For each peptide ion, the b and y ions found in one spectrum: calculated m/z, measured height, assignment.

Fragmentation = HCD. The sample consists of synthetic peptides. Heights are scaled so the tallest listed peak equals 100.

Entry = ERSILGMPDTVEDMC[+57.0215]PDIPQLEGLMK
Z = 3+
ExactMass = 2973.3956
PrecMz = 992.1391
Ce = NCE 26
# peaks
mz=147.113 abundance=5 annotation=y1
mz=278.153 abundance=6 annotation=y2
mz=391.237 abundance=2 annotation=y3
mz=448.259 abundance=15 annotation=y4
mz=458.252 abundance=15 annotation=y8^2
mz=486.267 abundance=6 annotation=b4
mz=514.794 abundance=2 annotation=y9^2
mz=550.774 abundance=5 annotation=b10^2
mz=577.301 abundance=12 annotation=y5
mz=599.351 abundance=15 annotation=b5
mz=600.308 abundance=2 annotation=b11^2
mz=620.834 abundance=23 annotation=y11^2
mz=656.373 abundance=6 annotation=b6
mz=664.829 abundance=2 annotation=b12^2
mz=690.385 abundance=8 annotation=y6
mz=700.849 abundance=13 annotation=y12^2
mz=722.343 abundance=14 annotation=b13^2
mz=787.413 abundance=78 annotation=b7
mz=787.863 abundance=3 annotation=b14^2
mz=818.444 abundance=4 annotation=y7
mz=867.878 abundance=4 annotation=b15^2
mz=915.497 abundance=100 annotation=y8
mz=973.918 abundance=2 annotation=b17^2
mz=999.493 abundance=9 annotation=b9
mz=1028.581 abundance=10 annotation=y9
mz=1030.460 abundance=1 annotation=b18^2
mz=1094.502 abundance=4 annotation=y19^2
mz=1100.541 abundance=8 annotation=b10
mz=1143.608 abundance=6 annotation=y10
mz=1199.609 abundance=12 annotation=b11
mz=1240.661 abundance=88 annotation=y11
mz=1328.651 abundance=9 annotation=b12
mz=1400.691 abundance=14 annotation=y12
mz=1443.678 abundance=15 annotation=b13
mz=1531.732 abundance=3 annotation=y13
mz=1574.719 abundance=13 annotation=b14
mz=1646.759 abundance=3 annotation=y14
mz=1734.750 abundance=10 annotation=b15
mz=1775.801 abundance=3 annotation=y15

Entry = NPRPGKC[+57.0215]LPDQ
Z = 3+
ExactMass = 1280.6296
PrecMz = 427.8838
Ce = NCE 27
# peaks
mz=147.076 abundance=44 annotation=y1
mz=212.103 abundance=3 annotation=b2
mz=262.103 abundance=14 annotation=y2
mz=359.156 abundance=35 annotation=y3
mz=368.204 abundance=12 annotation=b3
mz=405.706 abundance=10 annotation=b7^2
mz=457.724 abundance=4 annotation=y8^2
mz=462.248 abundance=32 annotation=b8^2
mz=472.240 abundance=4 annotation=y4
mz=510.774 abundance=7 annotation=b9^2
mz=522.278 abundance=3 annotation=b5
mz=535.774 abundance=19 annotation=y9^2
mz=568.287 abundance=86 annotation=b10^2
mz=584.301 abundance=100 annotation=y10^2
mz=650.373 abundance=8 annotation=b6
mz=914.440 abundance=6 annotation=y8
mz=923.488 abundance=5 annotation=b8

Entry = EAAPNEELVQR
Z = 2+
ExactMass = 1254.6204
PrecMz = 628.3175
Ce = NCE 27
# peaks
mz=175.119 abundance=3 annotation=y1
mz=201.087 abundance=12 annotation=b2
mz=272.124 abundance=4 annotation=b3
mz=303.178 abundance=7 annotation=y2
mz=402.246 abundance=7 annotation=y3
mz=492.759 abundance=100 annotation=y8^2
mz=515.330 abundance=8 annotation=y4
mz=528.278 abundance=21 annotation=y9^2
mz=644.373 abundance=10 annotation=y5
mz=773.415 abundance=11 annotation=y6
mz=887.458 abundance=12 annotation=y7
mz=984.511 abundance=44 annotation=y8
mz=1055.548 abundance=7 annotation=y9

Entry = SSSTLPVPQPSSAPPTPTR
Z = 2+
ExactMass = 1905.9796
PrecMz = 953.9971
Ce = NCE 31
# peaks
mz=175.071 abundance=4 annotation=b2
mz=175.119 abundance=2 annotation=y1
mz=363.151 abundance=10 annotation=b4
mz=373.219 abundance=10 annotation=y3
mz=476.235 abundance=17 annotation=b5
mz=505.767 abundance=7 annotation=y10^2
mz=571.320 abundance=2 annotation=y5
mz=573.288 abundance=6 annotation=b6
mz=618.323 abundance=26 annotation=y12^2
mz=668.373 abundance=31 annotation=y6
mz=672.356 abundance=7 annotation=b7
mz=716.383 abundance=10 annotation=y14^2
mz=739.410 abundance=4 annotation=y7
mz=772.925 abundance=2 annotation=y15^2
mz=826.442 abundance=4 annotation=y8
mz=897.468 abundance=4 annotation=b9
mz=913.474 abundance=2 annotation=y9
mz=1010.527 abundance=54 annotation=y10
mz=1235.638 abundance=100 annotation=y12
mz=1334.706 abundance=4 annotation=y13
mz=1431.759 abundance=52 annotation=y14

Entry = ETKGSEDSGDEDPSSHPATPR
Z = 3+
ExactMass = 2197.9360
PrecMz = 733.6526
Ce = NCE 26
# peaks
mz=271.158 abundance=3 annotation=y5^2
mz=272.172 abundance=2 annotation=y2
mz=339.688 abundance=6 annotation=y6^2
mz=373.219 abundance=3 annotation=y3
mz=383.204 abundance=2 annotation=y7^2
mz=416.214 abundance=2 annotation=b4
mz=426.720 abundance=3 annotation=y8^2
mz=475.246 abundance=100 annotation=y9^2
mz=532.760 abundance=8 annotation=y10^2
mz=541.309 abundance=36 annotation=y5
mz=597.281 abundance=5 annotation=y11^2
mz=678.368 abundance=3 annotation=y6
mz=683.305 abundance=4 annotation=y13^2
mz=726.821 abundance=9 annotation=y14^2
mz=747.316 abundance=6 annotation=b7
mz=784.335 abundance=6 annotation=y15^2
mz=829.824 abundance=6 annotation=b16^2
mz=848.856 abundance=4 annotation=y16^2
mz=852.432 abundance=2 annotation=y8
mz=892.372 abundance=3 annotation=y17^2
mz=920.883 abundance=22 annotation=y18^2
mz=949.485 abundance=7 annotation=y9
mz=964.393 abundance=3 annotation=b19^2
mz=984.930 abundance=5 annotation=y19^2
mz=1064.512 abundance=3 annotation=y10
mz=1250.465 abundance=28 annotation=b12
mz=1521.582 abundance=2 annotation=b15

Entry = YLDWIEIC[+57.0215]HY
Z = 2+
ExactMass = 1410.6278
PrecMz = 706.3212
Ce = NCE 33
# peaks
mz=182.081 abundance=2 annotation=y1
mz=277.155 abundance=48 annotation=b2
mz=319.140 abundance=93 annotation=y2
mz=392.182 abundance=89 annotation=b3
mz=479.171 abundance=94 annotation=y3
mz=578.261 abundance=12 annotation=b4
mz=592.255 abundance=43 annotation=y4
mz=691.345 abundance=4 annotation=b5
mz=721.297 abundance=85 annotation=y5
mz=834.381 abundance=85 annotation=y6
mz=1020.461 abundance=56 annotation=y7
mz=1135.488 abundance=100 annotation=y8
mz=1248.572 abundance=11 annotation=y9

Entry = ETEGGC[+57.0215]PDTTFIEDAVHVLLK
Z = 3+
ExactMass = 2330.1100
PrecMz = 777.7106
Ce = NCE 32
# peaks
mz=147.113 abundance=13 annotation=y1
mz=231.098 abundance=22 annotation=b2
mz=260.197 abundance=19 annotation=y2
mz=360.140 abundance=4 annotation=b3
mz=373.281 abundance=25 annotation=y3
mz=447.774 abundance=2 annotation=y8^2
mz=472.349 abundance=15 annotation=y4
mz=474.183 abundance=6 annotation=b5
mz=512.295 abundance=2 annotation=y9^2
mz=568.837 abundance=4 annotation=y10^2
mz=609.408 abundance=31 annotation=y5
mz=634.214 abundance=4 annotation=b6
mz=642.372 abundance=6 annotation=y11^2
mz=692.895 abundance=5 annotation=y12^2
mz=708.477 abundance=12 annotation=y6
mz=743.419 abundance=12 annotation=y13^2
mz=779.514 abundance=17 annotation=y7
mz=800.933 abundance=7 annotation=y14^2
mz=849.459 abundance=100 annotation=y15^2
mz=894.541 abundance=27 annotation=y8
mz=929.474 abundance=10 annotation=y16^2
mz=957.985 abundance=3 annotation=y17^2
mz=986.496 abundance=11 annotation=y18^2
mz=1023.583 abundance=64 annotation=y9
mz=1048.389 abundance=3 annotation=b10
mz=1051.017 abundance=3 annotation=y19^2
mz=1136.667 abundance=46 annotation=y10
mz=1195.457 abundance=2 annotation=b11
mz=1283.736 abundance=28 annotation=y11
mz=1384.783 abundance=17 annotation=y12
mz=1485.831 abundance=6 annotation=y13
mz=1697.911 abundance=7 annotation=y15

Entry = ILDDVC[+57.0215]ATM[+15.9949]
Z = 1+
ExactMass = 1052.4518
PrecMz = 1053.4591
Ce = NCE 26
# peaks
mz=166.053 abundance=7 annotation=y1
mz=227.175 abundance=3 annotation=b2
mz=267.101 abundance=31 annotation=y2
mz=338.138 abundance=11 annotation=y3
mz=342.202 abundance=3 annotation=b3
mz=457.229 abundance=17 annotation=b4
mz=498.169 abundance=100 annotation=y4
mz=556.298 abundance=24 annotation=b5
mz=597.237 abundance=9 annotation=y5
mz=712.264 abundance=4 annotation=y6
mz=716.328 abundance=29 annotation=b6
mz=787.365 abundance=37 annotation=b7
mz=827.291 abundance=8 annotation=y7
mz=888.413 abundance=28 annotation=b8

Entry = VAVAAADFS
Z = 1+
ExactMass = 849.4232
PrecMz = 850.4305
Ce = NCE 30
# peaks
mz=171.113 abundance=65 annotation=b2
mz=253.118 abundance=19 annotation=y2
mz=270.181 abundance=100 annotation=b3
mz=341.218 abundance=82 annotation=b4
mz=412.255 abundance=79 annotation=b5
mz=483.293 abundance=34 annotation=b6
mz=510.219 abundance=11 annotation=y5
mz=598.320 abundance=48 annotation=b7
mz=745.388 abundance=6 annotation=b8